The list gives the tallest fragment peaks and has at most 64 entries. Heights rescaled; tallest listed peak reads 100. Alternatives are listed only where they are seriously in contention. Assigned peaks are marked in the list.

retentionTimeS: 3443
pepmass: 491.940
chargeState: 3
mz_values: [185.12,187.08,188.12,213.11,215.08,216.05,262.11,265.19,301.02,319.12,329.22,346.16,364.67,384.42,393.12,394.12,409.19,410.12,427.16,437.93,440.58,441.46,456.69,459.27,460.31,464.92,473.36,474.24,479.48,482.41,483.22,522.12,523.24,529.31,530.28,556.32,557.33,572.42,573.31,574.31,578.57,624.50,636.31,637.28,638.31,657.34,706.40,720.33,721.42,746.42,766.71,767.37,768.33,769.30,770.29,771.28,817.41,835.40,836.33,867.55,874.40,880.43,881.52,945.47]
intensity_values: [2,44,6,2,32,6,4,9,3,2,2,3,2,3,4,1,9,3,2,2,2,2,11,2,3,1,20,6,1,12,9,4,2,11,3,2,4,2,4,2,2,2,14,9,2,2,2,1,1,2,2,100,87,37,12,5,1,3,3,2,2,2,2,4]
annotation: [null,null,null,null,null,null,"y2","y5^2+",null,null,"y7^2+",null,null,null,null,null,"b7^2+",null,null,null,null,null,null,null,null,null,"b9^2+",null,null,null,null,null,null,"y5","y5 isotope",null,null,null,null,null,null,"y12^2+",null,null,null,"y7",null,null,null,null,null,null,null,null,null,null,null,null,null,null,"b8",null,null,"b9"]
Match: LIQYDLAGAPLGSR
Probability correct: 90%
Calculated mass: 1472.7987 Da | Cleavages seen: 5 of 13 | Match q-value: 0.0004 | Neutral mass: 1472.798 Da

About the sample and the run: Digestion of the proteins employed trypsin. Fragmented using CID. The fragment scans are low resolution (about ±0.5 m/z).